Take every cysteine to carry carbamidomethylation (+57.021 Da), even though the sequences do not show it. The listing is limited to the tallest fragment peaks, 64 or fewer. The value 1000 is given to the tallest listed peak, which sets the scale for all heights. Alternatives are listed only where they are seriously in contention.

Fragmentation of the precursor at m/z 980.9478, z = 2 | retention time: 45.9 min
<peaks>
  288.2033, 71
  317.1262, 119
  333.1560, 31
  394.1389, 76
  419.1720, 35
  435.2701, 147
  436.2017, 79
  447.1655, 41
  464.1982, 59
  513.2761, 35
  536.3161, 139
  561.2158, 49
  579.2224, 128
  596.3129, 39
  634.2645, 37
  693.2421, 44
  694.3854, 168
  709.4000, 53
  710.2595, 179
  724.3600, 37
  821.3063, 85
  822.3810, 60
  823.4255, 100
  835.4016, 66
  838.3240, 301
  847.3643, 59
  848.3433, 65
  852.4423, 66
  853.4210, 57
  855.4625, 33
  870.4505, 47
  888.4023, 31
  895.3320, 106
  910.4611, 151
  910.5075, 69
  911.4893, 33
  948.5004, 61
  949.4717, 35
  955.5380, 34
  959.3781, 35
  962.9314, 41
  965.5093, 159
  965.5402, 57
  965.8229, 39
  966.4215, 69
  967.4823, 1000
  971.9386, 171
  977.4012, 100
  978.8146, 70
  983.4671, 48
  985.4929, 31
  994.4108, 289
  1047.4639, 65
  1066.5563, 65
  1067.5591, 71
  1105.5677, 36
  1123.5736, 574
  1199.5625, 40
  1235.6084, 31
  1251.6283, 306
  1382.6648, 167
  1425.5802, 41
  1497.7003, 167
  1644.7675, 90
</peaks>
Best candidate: GQMFDMQGVGSEGTTFLR (confidence 99%)
Modified residues: none
Molecular formula: C83H129N23O28S2
Mass error: -0.4 ppm
Cleavages seen: 14 of 17
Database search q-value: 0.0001
Precursor neutral mass: 1959.881 Da
Residues whose order the peaks leave open: G1-Q2, G13-T14, L17-R18
Ions assigned:
967.4823: y9
1123.5736: y11
1251.6283: y12
838.3240: b7
994.4108: b9
710.2595: b6
971.9386: prec-H2O^2+
694.3854: y6
1382.6648: y13
1497.7003: y14
910.4611: y8
435.2701: y3
536.3161: y4
579.2224: b5
317.1262: b3
895.3320: b8
823.4255: y7
977.4012: b9-NH3
1644.7675: y15
821.3063: b7-NH3
436.2017: a4
1067.5591: y10 M+1
288.2033: y2
966.4215: a9
1066.5563: y10
464.1982: b4
561.2158: b5-H2O
693.2421: b6-NH3
1425.5802: b14
447.1655: b4-NH3
1105.5677: y11-H2O
949.4717: y9-H2O
888.4023: y16^2+

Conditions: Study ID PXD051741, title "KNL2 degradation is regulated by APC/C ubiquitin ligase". In terms of species, the sample is from Arabidopsis thaliana. Digested with trypsin. The instrument used was maXis.